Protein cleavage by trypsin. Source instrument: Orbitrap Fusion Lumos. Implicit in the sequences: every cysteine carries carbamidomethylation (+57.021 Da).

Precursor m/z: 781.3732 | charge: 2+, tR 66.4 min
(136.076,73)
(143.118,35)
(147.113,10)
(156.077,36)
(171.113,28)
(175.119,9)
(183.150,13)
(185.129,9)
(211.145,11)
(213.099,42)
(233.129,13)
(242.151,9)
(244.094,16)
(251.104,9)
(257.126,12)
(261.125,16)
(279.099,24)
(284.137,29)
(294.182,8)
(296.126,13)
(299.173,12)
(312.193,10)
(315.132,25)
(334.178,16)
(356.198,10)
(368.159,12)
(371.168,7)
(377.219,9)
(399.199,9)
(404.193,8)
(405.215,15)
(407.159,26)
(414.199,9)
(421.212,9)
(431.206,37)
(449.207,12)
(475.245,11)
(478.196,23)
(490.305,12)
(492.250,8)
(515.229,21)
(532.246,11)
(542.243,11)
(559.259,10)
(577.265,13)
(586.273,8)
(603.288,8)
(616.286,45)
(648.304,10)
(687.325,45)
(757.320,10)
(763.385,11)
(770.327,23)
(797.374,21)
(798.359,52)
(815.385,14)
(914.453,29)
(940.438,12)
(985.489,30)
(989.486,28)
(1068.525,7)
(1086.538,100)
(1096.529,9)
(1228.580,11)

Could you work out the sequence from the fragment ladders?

Converting the precursor at m/z 781.3732 (2+) to neutral mass gives 1560.732 Da.

We read the y series from the C-terminus, starting from water plus a proton (19.018):
y1 156.077: +137.059 = H
y2 213.099: +57.022 = G
y3 284.137: +71.038 = A
y4 431.206: +147.069 = F
y6 616.286: +185.080 = possibly A + N, or G + Q
y7 687.325: +71.039 = A
y8 815.385: +128.060 = Q
y9 914.453: +99.068 = V
y10 985.489: +71.036 = A
y12 1228.580: +243.091 = possibly D + Q, or E + N, or G + W
Remainder from the last y ion to MH+: 333.16 = possibly F + W

The b ions, taken from the N-terminus, build up from a proton (1.007):
b2 171.113: +170.106 = possibly A + V, or G + L/I
b3 334.178: +163.065 = Y
b4 449.207: +115.029 = D
b5 577.265: +128.058 = Q
b6 648.304: +71.039 = A

What the steps support is <gap 170.106>YDQAVQA<gap 185.080>FAGH; they leave the rest open.

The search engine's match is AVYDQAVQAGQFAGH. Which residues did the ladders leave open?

- AV: calculated 170.106, observed 170.106
- GQ: calculated 185.080, observed 185.080
The whole peptide comes to 1560.732 Da, against 1560.732 measured.

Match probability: 0.99
Marked peaks:
156.077 → y1+
213.099 → y2+
284.137 → y3+
431.206 → y4+
616.286 → y6+
687.325 → y7+
815.385 → y8+
914.453 → y9+
985.489 → y10+
1228.580 → y12+
171.113 → b2+
334.178 → b3+
449.207 → b4+
577.265 → b5+
648.304 → b6+
542.243 → y5-NH3+
798.359 → y8-NH3+
1096.529 → y11-NH3+
143.118 → a2+
421.212 → a4+
244.094 → internal-DQ
251.104 → internal-YD-CO
257.126 → internal-QAG
279.099 → internal-YD
299.173 → internal-QAV
315.132 → internal-DQA
356.198 → internal-VQAG
404.193 → internal-AGQF
407.159 → internal-YDQ
414.199 → internal-DQAV
478.196 → internal-YDQA
136.076 → imm. Y